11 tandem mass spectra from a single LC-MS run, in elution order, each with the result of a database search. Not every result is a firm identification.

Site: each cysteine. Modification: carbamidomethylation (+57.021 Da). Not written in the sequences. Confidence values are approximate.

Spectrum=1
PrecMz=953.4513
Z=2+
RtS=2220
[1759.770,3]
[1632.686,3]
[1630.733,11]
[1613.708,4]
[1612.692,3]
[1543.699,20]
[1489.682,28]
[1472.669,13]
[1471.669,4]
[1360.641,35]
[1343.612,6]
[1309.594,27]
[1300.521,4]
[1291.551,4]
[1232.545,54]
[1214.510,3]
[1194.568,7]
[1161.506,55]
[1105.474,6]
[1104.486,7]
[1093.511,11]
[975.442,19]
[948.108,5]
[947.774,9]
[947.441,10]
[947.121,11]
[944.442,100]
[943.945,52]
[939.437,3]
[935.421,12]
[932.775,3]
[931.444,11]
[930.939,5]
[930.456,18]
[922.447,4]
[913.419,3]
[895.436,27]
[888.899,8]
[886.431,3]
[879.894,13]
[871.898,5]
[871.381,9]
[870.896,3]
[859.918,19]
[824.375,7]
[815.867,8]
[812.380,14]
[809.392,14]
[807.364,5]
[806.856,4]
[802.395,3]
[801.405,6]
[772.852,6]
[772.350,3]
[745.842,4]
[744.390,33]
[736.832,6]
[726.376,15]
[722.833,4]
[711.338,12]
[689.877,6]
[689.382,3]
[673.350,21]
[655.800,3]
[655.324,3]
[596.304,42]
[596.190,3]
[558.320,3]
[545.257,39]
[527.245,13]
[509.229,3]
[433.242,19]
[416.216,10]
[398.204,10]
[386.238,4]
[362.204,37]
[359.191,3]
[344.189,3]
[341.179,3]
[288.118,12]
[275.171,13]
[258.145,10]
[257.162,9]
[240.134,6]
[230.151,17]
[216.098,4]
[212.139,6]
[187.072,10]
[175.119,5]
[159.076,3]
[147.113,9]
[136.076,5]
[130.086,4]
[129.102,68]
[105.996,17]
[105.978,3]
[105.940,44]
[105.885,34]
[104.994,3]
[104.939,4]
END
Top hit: DATKEKAGEYTDYASQK isolated at M+1 (near certain, 99%)
Modified residues: none | Backbone bonds with an ion: 16 of 16
Ions assigned: 129.102: y_1-H2O, 130.086: y_1-NH3, 136.076: imm(Y), 147.113: y_1, 159.076: a_2, 187.072: b_2, 212.139: internal-TK-H2O, 216.098: internal-SQ, 230.151: internal-TK, 257.162: y_2-H2O, 258.145: y_2-NH3, 275.171: y_2, 288.118: b_3, 344.189: y_3-H2O, 359.191: internal-TKE, 362.204: y_3, 386.238: internal-KEK, 398.204: b_4-H2O, 416.216: b_4, 433.242: y_4, 527.245: b_5-H2O, 545.257: b_5, 596.304: y_5, 673.350: b_6, 711.338: y_6, 726.376: b_7-H2O, 736.832: b_13^2, 744.390: b_7, 772.350: b_14^2, 772.852: b_14^2 iso1, 801.405: b_8, 806.856: b_15-H2O^2, 807.364: b_15-H2O^2 iso1, 809.392: y_14^2, 812.380: y_7, 815.867: b_15^2, 859.918: y_15^2, 870.896: b_16-H2O^2, 871.381: b_16-NH3^2, 879.894: b_16^2, 886.431: y_16-H2O^2, 895.436: y_16^2, 913.419: b_9-NH3, 930.456: b_9, 943.945: p-H2O^2, 944.442: p-NH3^2, 975.442: y_8, 1093.511: b_10, 1104.486: y_9, 1161.506: y_10, 1194.568: b_11, 1232.545: y_11, 1309.594: b_12, 1343.612: y_12-NH3, 1360.641: y_12, 1471.669: y_13-H2O, 1472.669: b_13, 1489.682: y_13, 1543.699: b_14, 1613.708: b_15-NH3, 1630.733: b_15

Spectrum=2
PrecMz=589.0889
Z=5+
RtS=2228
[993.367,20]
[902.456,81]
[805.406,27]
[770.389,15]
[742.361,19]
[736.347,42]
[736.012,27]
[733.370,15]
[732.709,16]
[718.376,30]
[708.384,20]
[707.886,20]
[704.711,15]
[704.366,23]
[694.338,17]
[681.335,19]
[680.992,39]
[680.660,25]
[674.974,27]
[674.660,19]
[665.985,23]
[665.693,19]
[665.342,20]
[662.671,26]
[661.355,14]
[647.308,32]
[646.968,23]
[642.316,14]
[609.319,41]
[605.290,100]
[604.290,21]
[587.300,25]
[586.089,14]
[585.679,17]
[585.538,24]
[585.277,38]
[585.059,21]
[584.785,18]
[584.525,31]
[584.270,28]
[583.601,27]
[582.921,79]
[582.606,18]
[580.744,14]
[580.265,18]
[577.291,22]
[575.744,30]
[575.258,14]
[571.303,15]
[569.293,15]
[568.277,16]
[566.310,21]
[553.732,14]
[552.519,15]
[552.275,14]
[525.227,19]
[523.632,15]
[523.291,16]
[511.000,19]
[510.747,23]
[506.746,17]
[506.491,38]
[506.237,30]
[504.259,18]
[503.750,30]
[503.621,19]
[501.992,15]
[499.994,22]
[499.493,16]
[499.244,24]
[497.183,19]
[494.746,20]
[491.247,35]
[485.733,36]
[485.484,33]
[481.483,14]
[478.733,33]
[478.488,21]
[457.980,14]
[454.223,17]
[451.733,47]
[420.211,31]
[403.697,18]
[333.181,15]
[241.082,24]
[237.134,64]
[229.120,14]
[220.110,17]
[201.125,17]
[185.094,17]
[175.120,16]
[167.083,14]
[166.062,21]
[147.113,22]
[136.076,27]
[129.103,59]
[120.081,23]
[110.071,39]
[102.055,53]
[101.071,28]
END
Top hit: VHTTTHETVVTTHNHN(+0.98)QTPSINASGEK (long shot, 30%); or VHTTTHETVVTTHNHNQTPSINASGEK isolated at M+1 (long shot, 30%); or VHTTTHETVVTTHN(+0.98)HNQTPSINASGEK (long shot, 25%); or VHTTTHETVVTTHNHNQ(+0.98)TPSINASGEK (long shot, 10%)
Ions assigned (best match): 101.071: imm(Q), 102.055: imm(E), 110.071: imm(H), 129.103: y_1-H2O, 147.113: y_1, 237.134: b_2, 333.181: y_3, 403.697: b_7^2, 420.211: y_4, 451.733: y_9^2, 454.223: b_8^2, 491.247: y_5, 494.746: b_9-H2O^2, 503.750: b_9^2, 585.679: p-NH3^5, 604.290: b_16^3, 605.290: y_6, 646.968: b_17^3, 647.308: b_17^3 iso1, 680.660: b_18^3, 680.992: b_18^3 iso1, 718.376: y_7, 805.406: y_8, 902.456: y_9

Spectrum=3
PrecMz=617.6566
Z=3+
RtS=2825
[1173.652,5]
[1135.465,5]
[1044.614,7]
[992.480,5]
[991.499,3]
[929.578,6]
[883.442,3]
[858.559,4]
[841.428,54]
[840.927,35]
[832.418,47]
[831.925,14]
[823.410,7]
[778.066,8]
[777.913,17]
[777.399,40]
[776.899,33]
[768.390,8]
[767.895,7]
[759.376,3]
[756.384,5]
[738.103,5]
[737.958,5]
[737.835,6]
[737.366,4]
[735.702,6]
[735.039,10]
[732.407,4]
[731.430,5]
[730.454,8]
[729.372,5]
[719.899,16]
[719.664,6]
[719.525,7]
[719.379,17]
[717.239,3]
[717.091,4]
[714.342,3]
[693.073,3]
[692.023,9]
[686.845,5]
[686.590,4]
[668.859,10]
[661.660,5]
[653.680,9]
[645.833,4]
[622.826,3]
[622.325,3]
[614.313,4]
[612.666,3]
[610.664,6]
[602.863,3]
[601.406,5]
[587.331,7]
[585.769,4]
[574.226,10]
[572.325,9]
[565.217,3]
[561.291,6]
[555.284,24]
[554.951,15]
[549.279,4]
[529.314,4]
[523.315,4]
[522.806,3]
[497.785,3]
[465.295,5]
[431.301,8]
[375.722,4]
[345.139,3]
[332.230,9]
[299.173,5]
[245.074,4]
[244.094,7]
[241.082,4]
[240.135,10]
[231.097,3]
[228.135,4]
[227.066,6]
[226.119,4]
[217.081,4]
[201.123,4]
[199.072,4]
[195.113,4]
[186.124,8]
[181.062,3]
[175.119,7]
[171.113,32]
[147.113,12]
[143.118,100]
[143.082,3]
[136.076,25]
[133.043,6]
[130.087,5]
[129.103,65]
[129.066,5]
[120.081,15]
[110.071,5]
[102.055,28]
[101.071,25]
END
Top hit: AVQDTYEN(+0.98)AKEAVVGKK (near certain, 99%)
Modified residues: deamidation on N8 | Backbone bonds with an ion: 12 of 16
Ions assigned: 101.071: imm(Q), 102.055: imm(E), 129.103: y_1-H2O, 130.087: y_1-NH3, 136.076: imm(Y), 143.118: a_2, 147.113: y_1, 171.113: b_2, 299.173: b_3, 332.230: y_3, 345.139: internal-QDT, 431.301: y_4, 465.295: y_9^2, 522.806: y_10^2, 587.331: y_11^2, 601.406: y_6, 668.859: y_12^2, 719.379: y_13^2, 730.454: y_7, 767.895: y_14-H2O^2, 768.390: y_14-NH3^2, 776.899: y_14^2, 777.399: y_14^2 iso1, 831.925: y_15-H2O^2, 832.418: y_15-NH3^2, 840.927: y_15^2, 841.428: y_15^2 iso1, 929.578: y_9, 1044.614: y_10, 1173.652: y_11

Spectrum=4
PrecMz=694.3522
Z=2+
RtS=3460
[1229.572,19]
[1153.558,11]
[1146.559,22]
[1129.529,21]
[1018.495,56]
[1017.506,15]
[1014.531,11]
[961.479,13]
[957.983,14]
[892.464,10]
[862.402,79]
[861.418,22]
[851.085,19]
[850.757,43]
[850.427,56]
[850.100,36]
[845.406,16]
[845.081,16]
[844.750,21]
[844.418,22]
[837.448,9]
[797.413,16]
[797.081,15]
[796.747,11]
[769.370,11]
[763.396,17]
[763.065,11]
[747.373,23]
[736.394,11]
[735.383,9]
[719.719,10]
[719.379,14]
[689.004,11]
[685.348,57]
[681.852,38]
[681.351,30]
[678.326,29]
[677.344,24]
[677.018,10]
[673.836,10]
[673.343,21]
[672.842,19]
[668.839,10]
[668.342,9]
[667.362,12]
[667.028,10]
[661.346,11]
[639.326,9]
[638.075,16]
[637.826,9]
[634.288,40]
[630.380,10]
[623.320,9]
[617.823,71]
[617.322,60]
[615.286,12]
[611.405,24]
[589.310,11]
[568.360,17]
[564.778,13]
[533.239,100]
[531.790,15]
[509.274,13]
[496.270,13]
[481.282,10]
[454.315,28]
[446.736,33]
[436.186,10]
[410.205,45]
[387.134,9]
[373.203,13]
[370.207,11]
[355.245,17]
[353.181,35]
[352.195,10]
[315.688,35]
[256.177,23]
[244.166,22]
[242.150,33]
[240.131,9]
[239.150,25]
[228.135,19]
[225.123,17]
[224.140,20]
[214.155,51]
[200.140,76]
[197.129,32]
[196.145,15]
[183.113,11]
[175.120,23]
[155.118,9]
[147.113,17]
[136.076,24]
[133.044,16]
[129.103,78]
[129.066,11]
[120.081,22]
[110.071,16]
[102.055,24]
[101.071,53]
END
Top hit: QLQGVN(+0.98)LTPCEK (near certain, 98%)
Modified residues: deamidation on N6 | Backbone bonds with an ion: 9 of 11
Ions assigned: 101.071: a_1, 102.055: imm(E), 129.103: y_1-H2O, 133.044: imm(C(cam)), 147.113: y_1, 214.155: a_2, 224.140: b_2-H2O, 225.123: b_2-NH3, 242.150: b_2, 352.195: b_3-H2O, 353.181: b_3-NH3, 370.207: b_3, 387.134: internal-PCE, 410.205: b_4-NH3, 436.186: y_3, 509.274: b_5-NH3, 533.239: y_4, 564.778: y_10-H2O^2, 623.320: b_6-H2O, 634.288: y_5, 685.348: p-H2O^2, 736.394: b_7-H2O, 747.373: y_6, 837.448: b_8-H2O, 862.402: y_7, 961.479: y_8, 1018.495: y_9, 1129.529: y_10-NH3, 1146.559: y_10

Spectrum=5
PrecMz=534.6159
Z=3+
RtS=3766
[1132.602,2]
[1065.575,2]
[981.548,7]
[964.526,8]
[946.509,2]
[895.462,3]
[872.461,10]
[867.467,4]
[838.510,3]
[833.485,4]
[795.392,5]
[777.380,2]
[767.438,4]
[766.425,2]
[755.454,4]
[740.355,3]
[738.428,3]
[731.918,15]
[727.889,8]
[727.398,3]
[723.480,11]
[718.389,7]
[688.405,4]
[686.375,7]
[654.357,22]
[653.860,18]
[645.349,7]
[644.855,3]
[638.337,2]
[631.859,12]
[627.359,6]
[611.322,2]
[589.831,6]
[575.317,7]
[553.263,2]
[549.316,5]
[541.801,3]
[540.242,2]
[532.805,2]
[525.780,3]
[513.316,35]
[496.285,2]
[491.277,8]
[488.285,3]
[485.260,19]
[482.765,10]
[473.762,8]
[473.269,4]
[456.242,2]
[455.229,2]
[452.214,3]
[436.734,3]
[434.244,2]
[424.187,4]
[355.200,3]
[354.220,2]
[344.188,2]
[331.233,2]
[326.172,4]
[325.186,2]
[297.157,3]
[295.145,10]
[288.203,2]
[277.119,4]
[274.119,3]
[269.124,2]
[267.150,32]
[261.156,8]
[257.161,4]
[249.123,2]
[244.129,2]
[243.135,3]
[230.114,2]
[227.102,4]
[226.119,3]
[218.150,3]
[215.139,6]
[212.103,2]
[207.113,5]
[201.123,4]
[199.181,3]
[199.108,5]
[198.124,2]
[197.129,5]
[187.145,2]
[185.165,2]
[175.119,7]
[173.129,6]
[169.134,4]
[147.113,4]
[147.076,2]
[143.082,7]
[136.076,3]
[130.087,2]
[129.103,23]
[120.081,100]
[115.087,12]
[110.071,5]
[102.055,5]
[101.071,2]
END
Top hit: unassigned

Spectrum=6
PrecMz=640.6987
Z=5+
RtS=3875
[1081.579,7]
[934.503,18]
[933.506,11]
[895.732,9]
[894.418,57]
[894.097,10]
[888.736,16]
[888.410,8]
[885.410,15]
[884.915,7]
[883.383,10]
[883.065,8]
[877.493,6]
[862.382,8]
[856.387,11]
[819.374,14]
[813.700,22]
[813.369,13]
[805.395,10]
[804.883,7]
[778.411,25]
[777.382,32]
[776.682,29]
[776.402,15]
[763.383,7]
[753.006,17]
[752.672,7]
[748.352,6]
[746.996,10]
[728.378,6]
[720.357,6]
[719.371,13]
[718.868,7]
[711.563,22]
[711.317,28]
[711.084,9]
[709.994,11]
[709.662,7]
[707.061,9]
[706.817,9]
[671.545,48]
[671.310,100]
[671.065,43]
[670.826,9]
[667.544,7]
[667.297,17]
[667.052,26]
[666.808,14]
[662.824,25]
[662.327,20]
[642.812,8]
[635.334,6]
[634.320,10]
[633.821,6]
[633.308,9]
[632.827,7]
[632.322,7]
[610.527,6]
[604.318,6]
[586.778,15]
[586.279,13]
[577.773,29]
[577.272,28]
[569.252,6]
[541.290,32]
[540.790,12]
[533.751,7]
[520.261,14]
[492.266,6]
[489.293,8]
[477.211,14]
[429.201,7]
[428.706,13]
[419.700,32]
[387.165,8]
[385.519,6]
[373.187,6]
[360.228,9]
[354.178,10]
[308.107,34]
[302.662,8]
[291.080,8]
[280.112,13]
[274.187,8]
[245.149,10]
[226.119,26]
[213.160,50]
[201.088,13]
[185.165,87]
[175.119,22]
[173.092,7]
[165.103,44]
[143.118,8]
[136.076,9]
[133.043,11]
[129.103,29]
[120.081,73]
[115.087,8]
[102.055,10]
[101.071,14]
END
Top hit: unknown

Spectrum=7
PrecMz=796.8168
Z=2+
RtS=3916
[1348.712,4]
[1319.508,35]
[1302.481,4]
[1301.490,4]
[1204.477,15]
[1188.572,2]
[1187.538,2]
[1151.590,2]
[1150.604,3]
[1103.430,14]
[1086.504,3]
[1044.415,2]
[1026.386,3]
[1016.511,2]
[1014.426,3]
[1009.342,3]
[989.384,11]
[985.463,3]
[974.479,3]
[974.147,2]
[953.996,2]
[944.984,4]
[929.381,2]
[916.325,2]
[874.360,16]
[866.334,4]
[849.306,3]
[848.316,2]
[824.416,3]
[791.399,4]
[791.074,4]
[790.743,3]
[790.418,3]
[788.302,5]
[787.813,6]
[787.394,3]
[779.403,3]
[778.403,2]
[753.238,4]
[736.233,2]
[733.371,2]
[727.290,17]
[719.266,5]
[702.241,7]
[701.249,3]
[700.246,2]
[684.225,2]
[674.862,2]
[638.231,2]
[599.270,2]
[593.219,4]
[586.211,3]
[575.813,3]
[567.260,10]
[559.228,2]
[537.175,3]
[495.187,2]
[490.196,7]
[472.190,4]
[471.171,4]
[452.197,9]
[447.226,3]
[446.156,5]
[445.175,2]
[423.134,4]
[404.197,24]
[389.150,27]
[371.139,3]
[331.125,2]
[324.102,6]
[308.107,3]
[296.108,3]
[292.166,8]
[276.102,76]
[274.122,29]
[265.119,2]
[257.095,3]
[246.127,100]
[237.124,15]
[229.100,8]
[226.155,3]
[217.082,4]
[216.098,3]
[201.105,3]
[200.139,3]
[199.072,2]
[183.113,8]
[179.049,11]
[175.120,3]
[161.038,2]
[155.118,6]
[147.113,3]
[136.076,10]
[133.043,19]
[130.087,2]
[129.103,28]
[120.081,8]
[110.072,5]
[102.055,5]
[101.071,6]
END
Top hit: CLDTNDFCYKPC (near certain, 99%)
Modified residues: only the fixed ones | Backbone bonds with an ion: 10 of 11
Ions assigned: 120.081: imm(F), 133.043: a_1, 136.076: imm(Y), 161.038: y_1-H2O, 179.049: y_1, 199.072: internal-DT-H2O, 216.098: internal-TN, 217.082: internal-DT, 226.155: internal-KP, 246.127: a_2, 274.122: b_2, 276.102: y_2, 292.166: internal-YK, 296.108: internal-CY-CO, 308.107: internal-FC, 324.102: internal-CY, 331.125: internal-DTN, 371.139: b_3-H2O, 389.150: b_3, 404.197: y_3, 423.134: internal-DFC, 446.156: internal-DTND, 452.197: internal-CYK, 471.171: internal-FCY, 472.190: b_4-H2O, 490.196: b_4, 537.175: internal-NDFC, 567.260: y_4, 702.241: b_6-NH3, 719.266: b_6, 727.290: y_5, 787.813: p-H2O^2, 788.302: p-NH3^2, 849.306: b_7-NH3, 866.334: b_7, 874.360: y_6, 989.384: y_7, 1009.342: b_8-NH3, 1103.430: y_8, 1204.477: y_9, 1301.490: y_10-H2O, 1302.481: y_10-NH3, 1319.508: y_10

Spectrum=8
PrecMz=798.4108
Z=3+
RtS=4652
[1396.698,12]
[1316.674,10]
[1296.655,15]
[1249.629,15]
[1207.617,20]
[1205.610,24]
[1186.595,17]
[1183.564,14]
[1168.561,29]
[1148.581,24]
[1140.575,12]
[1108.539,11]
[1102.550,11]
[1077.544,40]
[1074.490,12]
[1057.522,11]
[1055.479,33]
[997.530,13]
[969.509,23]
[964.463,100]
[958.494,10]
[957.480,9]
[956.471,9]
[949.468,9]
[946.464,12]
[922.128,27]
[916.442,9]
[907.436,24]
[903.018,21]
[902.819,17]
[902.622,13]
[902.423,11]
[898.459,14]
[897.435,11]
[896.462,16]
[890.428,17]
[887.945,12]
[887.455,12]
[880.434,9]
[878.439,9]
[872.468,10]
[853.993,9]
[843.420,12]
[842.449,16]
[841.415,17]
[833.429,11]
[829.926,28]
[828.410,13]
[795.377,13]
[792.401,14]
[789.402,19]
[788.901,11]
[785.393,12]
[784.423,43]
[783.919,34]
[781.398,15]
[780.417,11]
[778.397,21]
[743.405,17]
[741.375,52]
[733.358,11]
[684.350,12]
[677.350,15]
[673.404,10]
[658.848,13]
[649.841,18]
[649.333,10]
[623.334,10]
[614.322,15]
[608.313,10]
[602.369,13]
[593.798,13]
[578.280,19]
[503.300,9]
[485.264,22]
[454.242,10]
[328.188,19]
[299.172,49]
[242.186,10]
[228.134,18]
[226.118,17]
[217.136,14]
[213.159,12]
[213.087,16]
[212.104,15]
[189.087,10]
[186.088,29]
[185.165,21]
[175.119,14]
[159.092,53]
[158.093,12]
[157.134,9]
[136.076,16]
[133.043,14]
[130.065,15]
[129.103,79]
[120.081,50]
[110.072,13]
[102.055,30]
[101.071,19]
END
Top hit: PQKEGTGSIVFTAIGETVSSAGEK (near certain, 99%)
Modified residues: none | Backbone bonds with an ion: 12 of 23
Ions assigned: 101.071: imm(Q), 102.055: imm(E), 120.081: imm(F), 129.103: y_1-H2O, 226.118: b_2, 578.280: y_6, 614.322: b_12-H2O^2, 623.334: b_12^2, 649.841: b_13-H2O^2, 658.848: b_13^2, 677.350: y_7, 778.397: y_8, 785.393: b_8, 792.401: p-H2O^3, 898.459: b_9, 907.436: y_9, 946.464: y_10-H2O, 964.463: y_10, 997.530: b_10, 1077.544: y_11, 1148.581: y_12, 1249.629: y_13, 1316.674: b_13, 1396.698: y_14

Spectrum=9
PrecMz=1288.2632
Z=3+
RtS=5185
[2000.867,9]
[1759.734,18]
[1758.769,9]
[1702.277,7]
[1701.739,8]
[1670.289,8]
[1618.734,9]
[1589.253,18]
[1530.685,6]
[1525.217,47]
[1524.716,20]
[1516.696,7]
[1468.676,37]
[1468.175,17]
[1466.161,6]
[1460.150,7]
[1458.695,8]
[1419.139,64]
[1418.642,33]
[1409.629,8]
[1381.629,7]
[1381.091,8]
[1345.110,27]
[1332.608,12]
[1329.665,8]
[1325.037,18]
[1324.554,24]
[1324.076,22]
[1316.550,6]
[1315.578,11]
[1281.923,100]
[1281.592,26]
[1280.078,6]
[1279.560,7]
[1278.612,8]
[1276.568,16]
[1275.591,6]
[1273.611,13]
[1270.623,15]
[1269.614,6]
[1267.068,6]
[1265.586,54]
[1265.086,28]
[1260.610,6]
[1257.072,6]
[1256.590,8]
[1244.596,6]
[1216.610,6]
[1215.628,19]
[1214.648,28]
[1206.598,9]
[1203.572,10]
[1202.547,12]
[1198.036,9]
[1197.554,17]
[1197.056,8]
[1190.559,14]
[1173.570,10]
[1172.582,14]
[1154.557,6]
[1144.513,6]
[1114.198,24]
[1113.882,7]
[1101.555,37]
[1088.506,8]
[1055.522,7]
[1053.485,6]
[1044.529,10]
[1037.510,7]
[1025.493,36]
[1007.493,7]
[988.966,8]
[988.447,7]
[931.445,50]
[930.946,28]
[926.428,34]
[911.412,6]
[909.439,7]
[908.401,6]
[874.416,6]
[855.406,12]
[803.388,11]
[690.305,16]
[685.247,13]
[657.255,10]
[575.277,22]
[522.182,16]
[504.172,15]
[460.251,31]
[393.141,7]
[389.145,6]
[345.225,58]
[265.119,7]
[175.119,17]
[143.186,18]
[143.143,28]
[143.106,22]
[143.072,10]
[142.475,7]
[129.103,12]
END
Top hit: EYNDYKLVFCPQQAEDNKCEDIGIQIDDDGIR isolated at M+2 (very likely, 95%)
Modified residues: only the fixed ones | Backbone bonds with an ion: 23 of 31
Ions assigned: 175.119: y_1, 265.119: a_2, 345.225: y_3, 389.145: b_3-H2O, 393.141: internal-YND, 460.251: y_4, 504.172: b_4-H2O, 522.182: b_4, 575.277: y_5, 657.255: a_5, 685.247: b_5, 690.305: y_6, 803.388: y_7, 908.401: b_7-H2O, 926.428: b_7, 930.946: y_16^2, 931.445: y_8, 988.447: y_17^2, 1007.493: b_8-H2O, 1025.493: b_8, 1044.529: y_9, 1088.506: y_19^2, 1101.555: y_10, 1154.557: b_9-H2O, 1172.582: b_9, 1214.648: y_11, 1256.590: y_22-NH3^2, 1265.086: y_22^2, 1265.586: y_22^2 iso1, 1281.592: p-H2O^3, 1281.923: p-NH3^3, 1315.578: b_10-NH3, 1324.076: b_21^2, 1329.665: y_12, 1332.608: b_10, 1345.110: y_23^2, 1409.629: y_24-H2O^2, 1418.642: y_24^2, 1419.139: y_24^2 iso1, 1458.695: y_13, 1468.175: y_25^2, 1468.676: y_25^2 iso1, 1524.716: y_26^2, 1525.217: y_26^2 iso1, 1618.734: y_14, 1670.289: y_28^2, 1758.769: b_29^2, 2000.867: b_16

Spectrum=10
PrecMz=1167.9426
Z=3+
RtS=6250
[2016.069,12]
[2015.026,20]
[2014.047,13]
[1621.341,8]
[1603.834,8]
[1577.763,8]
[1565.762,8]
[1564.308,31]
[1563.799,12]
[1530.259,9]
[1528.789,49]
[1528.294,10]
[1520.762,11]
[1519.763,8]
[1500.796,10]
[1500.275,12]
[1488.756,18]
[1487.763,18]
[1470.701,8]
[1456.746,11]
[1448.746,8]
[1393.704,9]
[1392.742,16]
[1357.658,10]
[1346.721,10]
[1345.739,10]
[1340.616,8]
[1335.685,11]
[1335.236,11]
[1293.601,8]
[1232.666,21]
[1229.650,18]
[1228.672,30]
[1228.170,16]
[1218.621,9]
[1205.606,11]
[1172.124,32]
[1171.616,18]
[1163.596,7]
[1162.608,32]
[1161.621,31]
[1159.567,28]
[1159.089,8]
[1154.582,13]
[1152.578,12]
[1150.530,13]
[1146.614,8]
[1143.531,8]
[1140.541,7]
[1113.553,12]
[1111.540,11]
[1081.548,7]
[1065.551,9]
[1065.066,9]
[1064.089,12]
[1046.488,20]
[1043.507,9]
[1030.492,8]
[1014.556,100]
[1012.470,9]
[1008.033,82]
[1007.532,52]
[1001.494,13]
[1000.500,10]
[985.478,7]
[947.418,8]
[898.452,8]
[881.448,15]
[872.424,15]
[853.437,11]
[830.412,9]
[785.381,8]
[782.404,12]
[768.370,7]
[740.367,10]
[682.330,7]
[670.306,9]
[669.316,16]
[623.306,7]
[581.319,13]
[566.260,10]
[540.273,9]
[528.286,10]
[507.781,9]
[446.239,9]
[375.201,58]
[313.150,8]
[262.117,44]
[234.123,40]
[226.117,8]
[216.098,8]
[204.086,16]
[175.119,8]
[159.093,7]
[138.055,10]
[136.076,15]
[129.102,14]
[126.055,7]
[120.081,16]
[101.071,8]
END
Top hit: NFLAGSQDNVISQIPSQVQELAFLGSAQAVEKL (very likely, 85%)
Modified residues: none | Backbone bonds with an ion: 11 of 32
Ions assigned: 101.071: imm(Q), 120.081: imm(F), 216.098: internal-AGS, 234.123: a_2, 262.117: b_2, 313.150: internal-PSQ, 375.201: b_3, 446.239: b_4, 540.273: internal-PSQVQ, 669.316: internal-PSQVQE, 947.418: b_9, 1008.033: y_19^2, 1046.488: b_10, 1159.567: b_11, 1163.596: y_22-NH3^2, 1172.124: y_22^2, 1228.672: y_23^2, 1335.236: y_25^2, 1392.742: y_26^2, 1456.746: y_27^2, 1470.701: b_14-NH3, 1487.763: b_14, 1488.756: b_14 iso1, 1500.275: y_28^2, 1519.763: y_29-H2O^2, 1528.789: y_29^2, 1564.308: y_30^2

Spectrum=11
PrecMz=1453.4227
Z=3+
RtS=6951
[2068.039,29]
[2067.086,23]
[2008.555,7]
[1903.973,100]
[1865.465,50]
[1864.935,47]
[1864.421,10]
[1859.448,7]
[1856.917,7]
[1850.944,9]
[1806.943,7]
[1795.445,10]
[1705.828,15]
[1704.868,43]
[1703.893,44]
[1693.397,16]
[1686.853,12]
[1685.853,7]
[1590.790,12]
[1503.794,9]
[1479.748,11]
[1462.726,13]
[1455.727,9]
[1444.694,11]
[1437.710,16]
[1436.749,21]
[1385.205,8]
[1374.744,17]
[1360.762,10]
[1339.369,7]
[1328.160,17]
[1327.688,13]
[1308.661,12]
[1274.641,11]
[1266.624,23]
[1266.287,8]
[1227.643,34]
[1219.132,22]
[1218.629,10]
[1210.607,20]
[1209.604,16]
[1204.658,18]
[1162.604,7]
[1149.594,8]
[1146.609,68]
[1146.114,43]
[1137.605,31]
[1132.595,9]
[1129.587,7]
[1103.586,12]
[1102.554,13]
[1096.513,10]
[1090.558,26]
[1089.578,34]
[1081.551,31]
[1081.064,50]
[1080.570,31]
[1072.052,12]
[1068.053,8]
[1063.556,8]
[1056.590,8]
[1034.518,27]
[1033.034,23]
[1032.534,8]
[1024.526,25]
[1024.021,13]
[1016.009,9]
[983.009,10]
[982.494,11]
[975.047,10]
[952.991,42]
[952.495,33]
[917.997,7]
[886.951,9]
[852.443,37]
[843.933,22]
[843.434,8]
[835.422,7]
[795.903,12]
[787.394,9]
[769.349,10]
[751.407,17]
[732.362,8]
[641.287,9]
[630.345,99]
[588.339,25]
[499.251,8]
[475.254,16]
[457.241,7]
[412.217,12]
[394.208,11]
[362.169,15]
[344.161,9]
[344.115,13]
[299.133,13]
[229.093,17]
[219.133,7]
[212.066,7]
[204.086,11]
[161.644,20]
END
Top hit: NNDPSLQGNRLGPVQLPYTLLYPSSEEGLTFRGIPNSISI isolated at M+1 (near certain, 99%)
Modified residues: none | Backbone bonds with an ion: 20 of 39
Ions assigned: 212.066: b_2-NH3, 219.133: y_2, 229.093: b_2, 299.133: internal-PNS, 344.115: b_3, 344.161: internal-PYT-H2O, 362.169: internal-PYT, 412.217: internal-IPNS, 475.254: internal-LPYT, 499.251: internal-PNSIS, 588.339: internal-PYTLL, 630.345: y_6, 641.287: b_6, 751.407: internal-PYTLLY, 769.349: b_7, 787.394: b_15-NH3^2, 795.903: b_15^2, 843.434: b_16-H2O^2, 843.933: b_16-NH3^2, 852.443: b_16^2, 952.495: y_18^2, 952.991: y_18^2 iso1, 982.494: b_18^2, 1024.021: b_19-H2O^2, 1024.526: b_19-NH3^2, 1033.034: b_19^2, 1080.570: b_20-H2O^2, 1081.064: b_20-NH3^2, 1081.551: y_20-H2O^2, 1089.578: b_20^2, 1090.558: y_20^2, 1096.513: b_10, 1137.605: b_21-NH3^2, 1146.114: b_21^2, 1146.609: b_21^2 iso1, 1204.658: y_11, 1209.604: b_11, 1210.607: b_11 iso1, 1218.629: b_22-H2O^2, 1219.132: b_22-NH3^2, 1227.643: b_22^2, 1266.624: b_12, 1327.688: y_24^2, 1462.726: b_14, 1503.794: y_14, 1590.790: b_15, 1685.853: b_16-H2O, 1686.853: b_16-NH3, 1703.893: b_16, 1806.943: y_17, 1864.421: b_34^2, 1864.935: b_34^2 iso1, 1903.973: y_18

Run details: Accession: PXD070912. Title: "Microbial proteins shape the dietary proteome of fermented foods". Proteins were digested with trypsin. Fragmentation was carried out by HCD, with Orbitrap Exploris 480 as the instrument.